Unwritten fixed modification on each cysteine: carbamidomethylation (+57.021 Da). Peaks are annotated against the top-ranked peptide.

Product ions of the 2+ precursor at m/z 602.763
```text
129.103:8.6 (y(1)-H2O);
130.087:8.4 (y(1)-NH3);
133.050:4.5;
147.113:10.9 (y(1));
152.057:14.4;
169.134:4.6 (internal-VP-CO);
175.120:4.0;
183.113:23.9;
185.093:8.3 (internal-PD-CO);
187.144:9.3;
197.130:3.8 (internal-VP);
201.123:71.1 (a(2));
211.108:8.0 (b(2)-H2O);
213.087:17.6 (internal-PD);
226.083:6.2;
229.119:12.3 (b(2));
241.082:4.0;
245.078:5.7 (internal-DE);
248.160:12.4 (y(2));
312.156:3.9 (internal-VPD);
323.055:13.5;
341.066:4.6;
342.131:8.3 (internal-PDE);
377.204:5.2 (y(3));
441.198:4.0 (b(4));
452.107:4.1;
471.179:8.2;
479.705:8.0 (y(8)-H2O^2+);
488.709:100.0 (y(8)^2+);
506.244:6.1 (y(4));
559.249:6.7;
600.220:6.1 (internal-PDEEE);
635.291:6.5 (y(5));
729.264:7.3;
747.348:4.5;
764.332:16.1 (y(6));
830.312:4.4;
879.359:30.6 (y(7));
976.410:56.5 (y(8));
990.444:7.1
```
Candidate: EVPDEEEETK, very high, 99%
Modified residues: none | Molecular formula: C49H77N11O24 | Calculated mass: 1203.5143 Da | Explained intensity: 77% | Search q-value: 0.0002 | Protein: DNA, SC102 (AO090102000620, Q2U9Y1) | Position in protein: 215-224 | Observed mass: 1203.511 Da

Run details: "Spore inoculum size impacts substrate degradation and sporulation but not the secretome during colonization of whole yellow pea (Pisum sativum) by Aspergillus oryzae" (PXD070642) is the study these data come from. Organisms in this study: Lathyrus oleraceus and Aspergillus oryzae RIB40. The sample: material: aqueous extract of colonized pea; time: 7 days; medium: whole yellow pea (solid-state fermentation). Proteolysis: trypsin. The spectra were recorded on Orbitrap Exploris 480.